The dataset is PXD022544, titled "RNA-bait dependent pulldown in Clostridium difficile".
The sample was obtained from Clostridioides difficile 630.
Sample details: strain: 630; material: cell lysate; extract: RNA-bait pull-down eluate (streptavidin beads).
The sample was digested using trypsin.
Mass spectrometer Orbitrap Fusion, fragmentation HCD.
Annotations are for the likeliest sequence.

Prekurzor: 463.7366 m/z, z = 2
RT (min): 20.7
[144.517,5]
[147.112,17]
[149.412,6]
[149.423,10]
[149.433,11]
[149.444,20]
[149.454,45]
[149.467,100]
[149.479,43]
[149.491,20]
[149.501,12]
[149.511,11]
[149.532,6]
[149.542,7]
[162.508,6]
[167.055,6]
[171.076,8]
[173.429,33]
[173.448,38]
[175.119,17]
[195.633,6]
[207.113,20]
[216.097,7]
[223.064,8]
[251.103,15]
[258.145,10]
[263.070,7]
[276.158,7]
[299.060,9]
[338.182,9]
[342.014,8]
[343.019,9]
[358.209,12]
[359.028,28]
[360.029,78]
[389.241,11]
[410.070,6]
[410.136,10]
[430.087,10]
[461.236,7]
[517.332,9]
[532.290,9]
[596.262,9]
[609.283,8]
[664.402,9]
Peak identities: [(147.112, "y1"), (276.158, "y2"), (389.241, "y3"), (517.332, "y4"), (664.402, "y5"), (263.070, "b2"), (410.136, "b3"), (258.145, "y2-H2O")]
Shortlist:
1) M(ox)DFKIEK [0.90]
Elemental formula: C41H67N9O13S
Precursor mass error: +0.8 ppm
Protein: Tetratricopeptide repeat protein (CD630_07140, Q189R1)
Protein positions: 1-7
Protein's organism: Clostridioides difficile
Neutral mass: 925.459 Da
Order taken from the database: M1-D2